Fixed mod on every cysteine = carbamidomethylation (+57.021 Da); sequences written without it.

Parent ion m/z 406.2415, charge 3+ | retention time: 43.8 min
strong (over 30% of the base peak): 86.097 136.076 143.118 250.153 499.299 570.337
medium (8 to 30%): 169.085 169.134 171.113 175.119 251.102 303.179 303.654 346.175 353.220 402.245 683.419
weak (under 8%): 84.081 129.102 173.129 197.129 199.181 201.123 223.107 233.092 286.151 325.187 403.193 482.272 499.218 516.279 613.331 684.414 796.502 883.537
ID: GLYSLLAPVQR
Certainty: firm, 99%
Formula: C56H93N15O15; Calculated mass: 1215.6976 Da; Error: +4.2 ppm; Explained intensity: 86%; Bond coverage: 9 of 10; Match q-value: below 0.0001; Order taken from the database: G1-L2
Ions assigned:
y4 499.299
L/I immonium 86.097
y4^2 250.153
a2 143.118
y5 570.337
Y immonium 136.076
y3 402.245
y2 303.179
y6 683.419
y1 175.119
int PV-CO 169.134
b2 171.113
int YS 251.102
int SL 201.123
y7 796.502
int SL-CO 173.129
int YS-H2O 233.092
y8 883.537
y4-NH3 482.272
y2-NH3 286.151
int PV 197.129
int YS-CO 223.107
b5-H2O 516.279
int PVQ 325.187

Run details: Biological source: Burkholderia sp. H5.7(2011). Recorded for this sample: strain: SRS-46; genome: SAMN08567954; material: cells; treatment: untreated (no uranium); dose: 0 µM uranium; time: 1 day; medium: 4 M medium with 0.04% yeast extract. Enzyme: trypsin. Data were collected on Q Exactive.